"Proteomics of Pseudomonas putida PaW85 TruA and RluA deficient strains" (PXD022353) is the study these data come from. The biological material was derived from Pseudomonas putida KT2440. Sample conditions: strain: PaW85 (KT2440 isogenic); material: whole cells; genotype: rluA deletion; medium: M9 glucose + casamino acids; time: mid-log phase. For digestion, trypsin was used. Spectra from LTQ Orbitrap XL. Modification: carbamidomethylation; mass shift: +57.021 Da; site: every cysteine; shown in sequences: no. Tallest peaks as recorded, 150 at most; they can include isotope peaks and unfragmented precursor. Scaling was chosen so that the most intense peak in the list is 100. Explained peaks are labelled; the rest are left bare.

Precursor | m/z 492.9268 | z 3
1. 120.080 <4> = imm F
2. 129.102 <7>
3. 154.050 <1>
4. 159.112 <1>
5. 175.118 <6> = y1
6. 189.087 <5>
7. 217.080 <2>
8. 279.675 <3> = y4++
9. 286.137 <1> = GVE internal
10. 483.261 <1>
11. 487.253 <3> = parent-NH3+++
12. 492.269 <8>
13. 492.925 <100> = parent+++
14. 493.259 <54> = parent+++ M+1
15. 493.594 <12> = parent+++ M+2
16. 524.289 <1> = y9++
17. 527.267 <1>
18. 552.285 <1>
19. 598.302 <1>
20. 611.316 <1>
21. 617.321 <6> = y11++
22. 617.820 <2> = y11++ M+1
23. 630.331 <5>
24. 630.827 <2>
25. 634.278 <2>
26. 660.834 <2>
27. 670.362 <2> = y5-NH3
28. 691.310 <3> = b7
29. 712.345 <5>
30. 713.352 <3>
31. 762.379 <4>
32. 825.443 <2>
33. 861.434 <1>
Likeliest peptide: SRGEGFGVEVQRR
Posterior probability: 90%
Other contenders: none close
Calculated monoisotopic mass: 1475.7593 Da
Explained intensity: 79%
Bond coverage: 5 of 12
Protein: Glutamyl-tRNA(Gln) amidotransferase subunit A (gatA, Q88PB9)
Observed mass: 1475.759 Da